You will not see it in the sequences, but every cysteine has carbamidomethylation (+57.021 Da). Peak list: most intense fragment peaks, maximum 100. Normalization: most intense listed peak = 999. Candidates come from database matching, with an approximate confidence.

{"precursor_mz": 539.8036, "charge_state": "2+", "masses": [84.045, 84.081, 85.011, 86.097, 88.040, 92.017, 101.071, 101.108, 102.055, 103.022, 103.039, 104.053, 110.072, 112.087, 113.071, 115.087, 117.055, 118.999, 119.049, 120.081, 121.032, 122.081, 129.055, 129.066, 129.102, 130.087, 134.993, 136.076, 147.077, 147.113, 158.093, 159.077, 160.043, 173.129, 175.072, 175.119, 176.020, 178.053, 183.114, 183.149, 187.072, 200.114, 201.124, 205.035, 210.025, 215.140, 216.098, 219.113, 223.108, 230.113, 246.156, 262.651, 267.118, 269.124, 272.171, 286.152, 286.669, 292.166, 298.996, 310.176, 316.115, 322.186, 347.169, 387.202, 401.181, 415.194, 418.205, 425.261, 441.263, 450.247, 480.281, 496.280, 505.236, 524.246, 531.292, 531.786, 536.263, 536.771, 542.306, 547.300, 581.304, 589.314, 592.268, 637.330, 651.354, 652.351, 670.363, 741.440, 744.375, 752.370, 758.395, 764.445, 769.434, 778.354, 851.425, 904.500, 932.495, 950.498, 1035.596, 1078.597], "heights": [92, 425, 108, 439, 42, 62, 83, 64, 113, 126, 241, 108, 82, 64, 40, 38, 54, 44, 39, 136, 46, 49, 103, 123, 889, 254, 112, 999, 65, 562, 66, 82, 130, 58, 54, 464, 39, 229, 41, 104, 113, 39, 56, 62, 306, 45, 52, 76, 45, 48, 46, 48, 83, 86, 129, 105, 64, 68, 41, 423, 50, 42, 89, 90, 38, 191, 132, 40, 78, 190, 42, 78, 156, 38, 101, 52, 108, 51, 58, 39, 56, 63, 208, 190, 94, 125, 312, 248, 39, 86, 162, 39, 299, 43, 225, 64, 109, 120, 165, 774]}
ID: (+43.01)-RLQTQVYK
Probability: 0.75
Precursor neutral mass: 1077.593 Da
Fragment annotation: y1 (147.113); y2 (310.176); b1 (200.114); b4 (542.306); b5 (670.363); b6 (769.434); b7 (932.495); y1-H2O (129.102); y1-NH3 (130.087); y2-H2O (292.166); b4-H2O(2+) (262.651); b5-H2O (652.351); a6 (741.440); a7 (904.500); parent-NH3(2+) (531.292); parent (1078.597); Imm-Q-NH3 (84.045); Imm-K-NH3 (84.081); Imm-L/I (86.097); Imm-Q (101.071); Imm-K (101.108); Imm-R-NH3 (112.087); Imm-Y (136.076)

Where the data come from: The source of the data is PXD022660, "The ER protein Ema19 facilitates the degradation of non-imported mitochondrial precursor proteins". The study covers Chlamydomonas reinhardtii and Saccharomyces cerevisiae. Sample details: material: cell lysate; medium: full medium with 2% glucose; extract: GFP-Trap co-immunoprecipitation, on-bead tryptic digest. Digestion: trypsin. Instrument = Q Exactive HF. The software merged each recognised isotope cluster into one peak at charge 1.